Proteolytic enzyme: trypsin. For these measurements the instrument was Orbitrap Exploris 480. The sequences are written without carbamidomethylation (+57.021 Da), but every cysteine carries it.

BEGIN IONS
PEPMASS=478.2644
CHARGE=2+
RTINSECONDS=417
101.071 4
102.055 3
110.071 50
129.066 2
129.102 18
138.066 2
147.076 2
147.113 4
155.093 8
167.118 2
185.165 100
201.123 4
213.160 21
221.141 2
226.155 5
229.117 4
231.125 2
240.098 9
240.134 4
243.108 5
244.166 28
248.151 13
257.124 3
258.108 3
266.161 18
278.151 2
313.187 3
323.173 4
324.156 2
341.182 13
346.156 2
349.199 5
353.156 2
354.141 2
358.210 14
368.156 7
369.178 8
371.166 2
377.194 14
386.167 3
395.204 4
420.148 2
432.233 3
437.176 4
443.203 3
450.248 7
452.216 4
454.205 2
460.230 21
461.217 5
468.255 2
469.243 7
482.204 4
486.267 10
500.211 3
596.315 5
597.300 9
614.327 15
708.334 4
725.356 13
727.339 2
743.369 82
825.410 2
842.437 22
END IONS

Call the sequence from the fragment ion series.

The precursor at m/z 478.2644 with charge 2+ has a neutral mass of 954.514 Da.

In the y series, reading runs from the C-terminus and begins at water plus a proton (19.018):
y1 147.113: +128.095 = K
y2 244.166: +97.053 = P
y3 358.210: +114.044 = N
y4 486.267: +128.057 = Q
y5 614.327: +128.060 = Q
y6 743.369: +129.042 = E
y7 842.437: +99.068 = V
From the last y ion up to MH+: 113.08 = L/I

The match is the peptide LVEQQNPK. Its calculated mass is 954.513 Da. These steps cannot tell L from I.

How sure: 0.99
Annotation:
- 101.071: imm(Q)
- 102.055: imm(E)
- 129.102: y1-H2O
- 147.113: y1
- 185.165: a2
- 201.123: internal VE-CO
- 213.160: b2
- 226.155: y2-H2O
- 229.117: internal VE
- 240.098: internal EQ-H2O
- 243.108: internal QN
- 244.166: y2
- 257.124: internal QQ
- 258.108: internal EQ
- 341.182: y3-NH3
- 358.210: y3
- 368.156: internal EQQ-H2O
- 371.166: internal QQN
- 386.167: internal EQQ
- 468.255: y4-H2O
- 469.243: y4-NH3
- 486.267: y4
- 500.211: internal EQQN
- 597.300: y5-NH3
- 614.327: y5
- 725.356: y6-H2O
- 743.369: y6
- 825.410: y7-NH3
- 842.437: y7